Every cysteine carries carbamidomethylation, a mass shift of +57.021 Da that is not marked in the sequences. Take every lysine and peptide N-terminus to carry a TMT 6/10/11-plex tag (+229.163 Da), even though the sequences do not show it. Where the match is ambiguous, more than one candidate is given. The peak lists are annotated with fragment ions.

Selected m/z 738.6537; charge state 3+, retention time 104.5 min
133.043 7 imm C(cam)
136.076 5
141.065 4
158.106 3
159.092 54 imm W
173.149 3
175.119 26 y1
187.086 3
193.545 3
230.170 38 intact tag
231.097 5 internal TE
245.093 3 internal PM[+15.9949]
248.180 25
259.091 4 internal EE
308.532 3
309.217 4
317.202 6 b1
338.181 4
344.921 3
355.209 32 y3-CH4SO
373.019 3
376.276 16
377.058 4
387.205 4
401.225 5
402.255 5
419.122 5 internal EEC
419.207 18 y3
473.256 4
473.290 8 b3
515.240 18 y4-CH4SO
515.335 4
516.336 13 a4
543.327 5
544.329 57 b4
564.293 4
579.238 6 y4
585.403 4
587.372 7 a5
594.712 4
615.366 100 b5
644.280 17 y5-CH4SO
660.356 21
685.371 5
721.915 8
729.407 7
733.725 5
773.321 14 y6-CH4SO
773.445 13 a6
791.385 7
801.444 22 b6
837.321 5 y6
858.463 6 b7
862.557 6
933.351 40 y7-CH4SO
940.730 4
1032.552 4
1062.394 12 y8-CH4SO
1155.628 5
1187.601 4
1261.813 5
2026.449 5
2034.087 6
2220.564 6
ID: SVGAAWGTEECEECPM[+15.9949]R
Match probability: 85%
Other possibilities: SVGAAWGTEECEECP[+15.9949]MR - 15%
PTMs: oxidation on M16 | Molecular formula: C87[13C]4H141N24[15N]O33S3 | Theoretical neutral mass: 2212.9390 Da | Mass error: +0.1 ppm | Share of listed intensity explained: 71% | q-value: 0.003 | Taxon: Homo sapiens | Neutral mass: 2212.939 Da | Peptide ends: one end was not made by the enzyme

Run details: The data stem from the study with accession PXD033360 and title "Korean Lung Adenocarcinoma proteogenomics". The material is from Homo sapiens. Sample details: material: lung tissue; clinical group: never-smoker lung adenocarcinoma without EGFR or ALK alteration; extract: tryptic peptides, high-pH reversed-phase fraction, global proteome; fraction: 12. The digest was prepared with trypsin. Fragment spectra were generated by HCD and measured on Q Exactive.